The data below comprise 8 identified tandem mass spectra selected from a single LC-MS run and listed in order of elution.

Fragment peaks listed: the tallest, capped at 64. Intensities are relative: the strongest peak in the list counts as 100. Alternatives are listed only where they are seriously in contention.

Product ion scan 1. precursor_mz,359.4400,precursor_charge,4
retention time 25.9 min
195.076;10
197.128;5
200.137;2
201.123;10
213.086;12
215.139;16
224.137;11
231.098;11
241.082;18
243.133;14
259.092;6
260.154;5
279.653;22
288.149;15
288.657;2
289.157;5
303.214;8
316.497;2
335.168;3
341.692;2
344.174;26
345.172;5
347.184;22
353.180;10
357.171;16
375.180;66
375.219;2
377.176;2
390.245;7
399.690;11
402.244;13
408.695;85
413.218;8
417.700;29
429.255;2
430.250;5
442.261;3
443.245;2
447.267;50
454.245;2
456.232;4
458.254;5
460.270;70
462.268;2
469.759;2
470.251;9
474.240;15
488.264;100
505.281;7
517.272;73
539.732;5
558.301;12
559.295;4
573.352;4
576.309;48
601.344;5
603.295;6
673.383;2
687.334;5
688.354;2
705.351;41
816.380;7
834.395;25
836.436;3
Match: RMSLIEEEGSKR
Estimated confidence: 99%
Chemical formula: C58H103N19O21S
Calculated mass: 1433.7297 Da
Ions assigned: {"488.264": "b4", "408.695": "y7-H2O++", "460.270": "a4", "375.180": "b3", "447.267": "y4", "576.309": "y5", "705.351": "y6", "417.700": "y7++", "344.174": "y6-H2O++", "834.395": "y7", "347.184": "a3", "279.653": "y5-H2O++", "241.082": "internal EE-H2O", "215.139": "internal IE-CO", "357.171": "b3-H2O", "474.240": "y8++", "288.149": "b2", "243.133": "internal IE", "558.301": "y5-H2O", "231.098": "internal EE-CO", "224.137": "y4++", "201.123": "internal SL", "353.180": "y6++", "470.251": "b4-H2O", "303.214": "y2", "390.245": "y3", "816.380": "y7-H2O", "259.092": "internal EE", "260.154": "a2", "601.344": "b5", "687.334": "y6-H2O", "573.352": "a5", "316.497": "y8+++", "288.657": "y5++", "429.255": "y4-H2O"}

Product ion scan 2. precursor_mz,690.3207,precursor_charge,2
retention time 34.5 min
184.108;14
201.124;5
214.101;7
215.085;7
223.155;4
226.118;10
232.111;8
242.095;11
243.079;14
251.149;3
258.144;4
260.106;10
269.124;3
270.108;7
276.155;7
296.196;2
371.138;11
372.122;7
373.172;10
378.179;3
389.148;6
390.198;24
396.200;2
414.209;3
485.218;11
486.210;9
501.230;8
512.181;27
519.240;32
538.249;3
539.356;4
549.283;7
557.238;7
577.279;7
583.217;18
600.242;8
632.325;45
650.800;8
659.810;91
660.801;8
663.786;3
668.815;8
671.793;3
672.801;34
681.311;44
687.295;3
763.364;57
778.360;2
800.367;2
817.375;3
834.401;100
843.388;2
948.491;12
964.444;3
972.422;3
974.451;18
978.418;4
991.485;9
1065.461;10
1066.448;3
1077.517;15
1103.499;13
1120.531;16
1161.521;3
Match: QMER(+0.98)AMLENEK
Estimated confidence: 99%
Chemical formula: C55H94N16O21S2
Calculated mass: 1378.6221 Da
Ions assigned: {"834.401": "y7", "763.364": "y6", "632.325": "y5", "681.311": "parent-H2O++", "519.240": "y4", "390.198": "y3", "974.451": "y8-NH3", "1120.531": "y9", "243.079": "b2-NH3", "1103.499": "y9-NH3", "242.095": "b2-H2O", "371.138": "b3-H2O", "260.106": "b2", "373.172": "y3-NH3", "991.485": "y8", "232.111": "a2", "501.230": "y4-H2O", "600.242": "b5-NH3", "276.155": "y2", "372.122": "b3-NH3", "389.148": "b3", "258.144": "y2-H2O", "972.422": "b8-H2O", "817.375": "y7-NH3", "843.388": "b7-H2O"}

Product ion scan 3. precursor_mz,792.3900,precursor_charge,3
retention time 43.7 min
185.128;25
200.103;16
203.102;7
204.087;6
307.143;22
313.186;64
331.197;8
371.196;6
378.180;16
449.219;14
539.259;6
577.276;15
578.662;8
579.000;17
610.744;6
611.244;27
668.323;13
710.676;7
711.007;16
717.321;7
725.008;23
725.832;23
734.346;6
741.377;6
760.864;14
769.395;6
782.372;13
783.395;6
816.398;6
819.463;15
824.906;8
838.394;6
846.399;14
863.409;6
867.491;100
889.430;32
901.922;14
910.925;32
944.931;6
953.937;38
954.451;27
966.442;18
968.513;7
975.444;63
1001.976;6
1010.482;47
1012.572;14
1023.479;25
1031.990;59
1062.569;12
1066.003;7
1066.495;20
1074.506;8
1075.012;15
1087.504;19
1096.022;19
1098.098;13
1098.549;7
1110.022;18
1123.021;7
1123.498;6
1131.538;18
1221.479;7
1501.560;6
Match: IAQLEEQLDNETKERQ(+0.98)AAC(+57.02)K
Estimated confidence: 85%
Next best: IAQLEEQLDN(+0.98)ETKERQAAC(+57.02)K - 15%
The site of the modification is ambiguous.
Chemical formula: C97H163N29O38S
Calculated mass: 2374.1435 Da
Ions assigned for the first candidate: {"313.186": "b3", "975.444": "y16++", "1031.990": "y17++", "910.925": "y15++", "185.128": "b2", "725.832": "y12++", "307.143": "y2", "1087.504": "y18-NH3++", "1096.022": "y18++", "1131.538": "y19++", "966.442": "y16-H2O++", "378.180": "y3", "200.103": "internal AQ", "846.399": "y14++", "901.922": "y15-H2O++", "449.219": "y4", "668.323": "y11++", "782.372": "y13++", "1123.021": "y19-NH3++", "863.409": "y7"}

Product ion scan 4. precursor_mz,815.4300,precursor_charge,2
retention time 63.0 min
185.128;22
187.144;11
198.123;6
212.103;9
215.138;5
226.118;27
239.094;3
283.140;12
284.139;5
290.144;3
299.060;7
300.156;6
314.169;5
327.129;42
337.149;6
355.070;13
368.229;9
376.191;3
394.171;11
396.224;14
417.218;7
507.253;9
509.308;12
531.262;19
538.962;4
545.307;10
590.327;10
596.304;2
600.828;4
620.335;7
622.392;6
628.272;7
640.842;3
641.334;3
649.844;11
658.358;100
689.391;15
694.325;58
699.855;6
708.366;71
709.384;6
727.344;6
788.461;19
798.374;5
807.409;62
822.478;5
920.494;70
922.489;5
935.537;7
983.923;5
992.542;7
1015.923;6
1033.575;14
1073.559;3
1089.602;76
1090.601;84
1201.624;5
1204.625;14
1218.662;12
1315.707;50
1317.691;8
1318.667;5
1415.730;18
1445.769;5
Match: ALEPQGLLLYNGNAR via the M+1 peak
Estimated confidence: 90%
Chemical formula: C72H117N21O22
Calculated mass: 1627.8682 Da
Ions assigned: {"658.358": "y12++", "1090.601": "y10", "920.494": "y8", "807.409": "y7", "694.325": "y6", "1315.707": "y12", "226.118": "internal PQ", "185.128": "b2", "531.262": "y5", "396.224": "internal PQGL", "1033.575": "y9", "509.308": "internal PQGLL", "283.140": "internal PQG", "1218.662": "y11", "649.844": "y12-NH3++", "417.218": "y4", "709.384": "b7", "198.123": "internal PQ-CO", "622.392": "internal PQGLLL", "1201.624": "y11-NH3", "314.169": "b3", "822.478": "b8", "1073.559": "y10-NH3", "596.304": "b6"}

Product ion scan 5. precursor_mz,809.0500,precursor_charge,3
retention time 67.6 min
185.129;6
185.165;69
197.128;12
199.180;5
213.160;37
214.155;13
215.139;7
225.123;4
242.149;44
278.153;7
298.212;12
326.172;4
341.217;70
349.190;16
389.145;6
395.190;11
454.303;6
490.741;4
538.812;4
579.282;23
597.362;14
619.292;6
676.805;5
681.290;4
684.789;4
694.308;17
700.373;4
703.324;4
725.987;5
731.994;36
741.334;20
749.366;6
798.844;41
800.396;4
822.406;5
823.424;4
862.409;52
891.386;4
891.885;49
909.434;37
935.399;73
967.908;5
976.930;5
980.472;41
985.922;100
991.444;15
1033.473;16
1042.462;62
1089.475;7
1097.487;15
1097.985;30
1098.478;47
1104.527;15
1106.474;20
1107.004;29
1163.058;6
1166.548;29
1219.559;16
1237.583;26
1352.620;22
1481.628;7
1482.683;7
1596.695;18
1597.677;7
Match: VLQLTSWDEDAWASKDTEAMK via the M+1 peak
Estimated confidence: 90%
Chemical formula: C106H162N26O37S
Calculated mass: 2423.1315 Da
Ions assigned: {"985.922": "y17++", "935.399": "y16++", "341.217": "b3", "185.165": "a2", "1042.462": "y18++", "891.885": "y15++", "1098.478": "y19-NH3++ iso1", "242.149": "internal LQ", "980.472": "y9", "798.844": "y14++", "213.160": "b2", "909.434": "y8", "1097.985": "y19-NH3++", "1166.548": "y10", "1237.583": "y11", "579.282": "y5", "1352.620": "y12", "741.334": "y13++", "1596.695": "y14", "694.308": "y6", "349.190": "y3", "1033.473": "y18-H2O++", "1219.559": "y11-H2O", "1097.487": "y19-H2O++", "214.155": "internal LQ-CO", "197.128": "internal LT-H2O", "278.153": "y2", "215.139": "internal LT", "619.292": "y11++", "389.145": "internal SWD", "454.303": "b4", "976.930": "y17-H2O++", "822.406": "y7", "676.805": "y12++", "490.741": "y9++"}

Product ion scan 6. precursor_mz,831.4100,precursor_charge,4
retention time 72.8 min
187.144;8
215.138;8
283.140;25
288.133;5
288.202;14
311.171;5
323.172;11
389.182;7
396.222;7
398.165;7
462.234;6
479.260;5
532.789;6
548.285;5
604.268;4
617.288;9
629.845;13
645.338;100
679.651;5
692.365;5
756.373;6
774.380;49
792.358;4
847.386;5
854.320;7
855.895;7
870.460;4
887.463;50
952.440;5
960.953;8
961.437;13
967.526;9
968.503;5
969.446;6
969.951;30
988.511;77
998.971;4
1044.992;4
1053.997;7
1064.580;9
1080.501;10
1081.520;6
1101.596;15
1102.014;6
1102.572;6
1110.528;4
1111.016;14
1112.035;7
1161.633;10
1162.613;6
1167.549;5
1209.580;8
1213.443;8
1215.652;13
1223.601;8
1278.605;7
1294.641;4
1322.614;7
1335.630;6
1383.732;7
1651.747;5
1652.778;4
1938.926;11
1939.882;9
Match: WTTNTGPTPHQTPYQLDPANITLEPMEIR via the M+1 peak
Estimated confidence: 90%
Chemical formula: C147H225N39O47S
Calculated mass: 3320.6136 Da
Ions assigned: {"645.338": "y5", "988.511": "y8", "887.463": "y7", "774.380": "y6", "969.951": "b17++", "283.140": "internal PAN", "1101.596": "y9", "1111.016": "b20++", "288.202": "y2", "961.437": "b17-NH3++", "323.172": "y5++", "617.288": "internal PYQLD", "1209.580": "b22-NH3++", "960.953": "b17-H2O++", "215.138": "internal IT", "187.144": "internal IT-CO", "1223.601": "y21-NH3++", "1053.997": "b19++", "1383.732": "y12", "398.165": "internal DPAN", "396.222": "internal PANI", "855.895": "b15++", "389.182": "b3", "1322.614": "b12", "756.373": "y6-H2O", "1102.014": "b20-H2O++", "288.133": "b2", "847.386": "b15-NH3++", "692.365": "y12++", "1167.549": "b21++", "548.285": "y4", "604.268": "b5", "870.460": "y15++", "1044.992": "b19-H2O++"}

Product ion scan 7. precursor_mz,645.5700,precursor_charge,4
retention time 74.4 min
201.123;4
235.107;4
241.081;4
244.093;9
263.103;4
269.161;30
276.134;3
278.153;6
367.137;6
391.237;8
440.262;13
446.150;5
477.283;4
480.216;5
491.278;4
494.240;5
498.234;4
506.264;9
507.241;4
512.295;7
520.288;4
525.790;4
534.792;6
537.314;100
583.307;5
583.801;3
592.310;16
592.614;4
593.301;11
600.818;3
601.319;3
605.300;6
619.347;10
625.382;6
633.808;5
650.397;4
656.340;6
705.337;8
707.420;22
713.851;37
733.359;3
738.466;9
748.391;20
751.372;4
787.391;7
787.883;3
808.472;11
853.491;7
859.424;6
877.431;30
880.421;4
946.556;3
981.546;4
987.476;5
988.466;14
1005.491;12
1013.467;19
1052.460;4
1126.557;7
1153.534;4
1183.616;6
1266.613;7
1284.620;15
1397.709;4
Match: KFVHLLDQSDQDFQEELDLMK via the M+1 peak
Estimated confidence: 90%
Chemical formula: C114H176N28O38S
Calculated mass: 2577.2421 Da
Ions assigned: {"713.851": "b12++", "877.431": "y7", "748.391": "y6", "592.310": "b10++", "988.466": "y8-NH3", "1005.491": "y8", "619.347": "y5", "506.264": "y4", "738.466": "b6", "244.093": "internal DQ", "391.237": "y3", "705.337": "b12-NH3++", "512.295": "b4", "853.491": "b7", "787.391": "b13++", "859.424": "y7-H2O", "534.792": "b9++", "278.153": "y2", "1183.616": "b10", "656.340": "b11++", "625.382": "b5", "494.240": "y8-H2O++", "446.150": "internal DQSD", "987.476": "y8-H2O", "583.307": "b10-H2O++", "981.546": "b8", "235.107": "internal DF-CO", "491.278": "b8++", "525.790": "b9-H2O++", "263.103": "internal DF", "276.134": "internal FQ", "583.801": "b10-NH3++"}

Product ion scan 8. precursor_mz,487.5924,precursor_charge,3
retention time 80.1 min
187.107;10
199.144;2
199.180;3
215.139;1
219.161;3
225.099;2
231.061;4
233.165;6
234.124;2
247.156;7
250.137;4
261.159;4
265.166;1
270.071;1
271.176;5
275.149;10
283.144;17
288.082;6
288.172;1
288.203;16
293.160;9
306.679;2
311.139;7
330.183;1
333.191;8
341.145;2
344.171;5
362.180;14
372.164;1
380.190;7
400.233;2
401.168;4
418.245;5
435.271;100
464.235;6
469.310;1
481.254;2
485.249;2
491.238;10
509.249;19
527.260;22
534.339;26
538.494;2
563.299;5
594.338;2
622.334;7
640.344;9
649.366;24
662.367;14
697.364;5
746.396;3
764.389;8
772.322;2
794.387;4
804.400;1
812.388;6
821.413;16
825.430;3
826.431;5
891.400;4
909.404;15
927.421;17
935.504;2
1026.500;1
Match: (+42.01)-LHSFLGDDVFLR
Estimated confidence: 99%
Chemical formula: C68H101N17O19
Calculated mass: 1459.7460 Da
Ions assigned: {"435.271": "y3", "534.339": "y4", "649.366": "y5", "527.260": "b4", "509.249": "b4-H2O", "927.421": "b8", "821.413": "y7", "288.203": "y2", "909.404": "b8-H2O", "362.180": "b3-H2O", "275.149": "b2-H2O", "293.160": "b2", "640.344": "b5", "764.389": "y6", "380.190": "b3", "622.334": "b5-H2O", "288.082": "internal GDD", "812.388": "b7", "233.165": "internal FL-CO", "697.364": "b6", "271.176": "y2-NH3", "418.245": "y3-NH3", "794.387": "b7-H2O", "231.061": "internal DD", "261.159": "internal FL", "401.168": "internal LGDD", "485.249": "internal HSFL", "225.099": "internal HS", "372.164": "internal HSF", "265.166": "a2"}

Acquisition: Derived from Homo sapiens. Conditions of this sample: material: exosomes (extracellular vesicles) from AML blasts; clinical group: acute myeloid leukemia; method: LC-MS/MS, Q Exactive. The protein sample was treated with trypsin for digestion. Acquired with HCD fragmentation.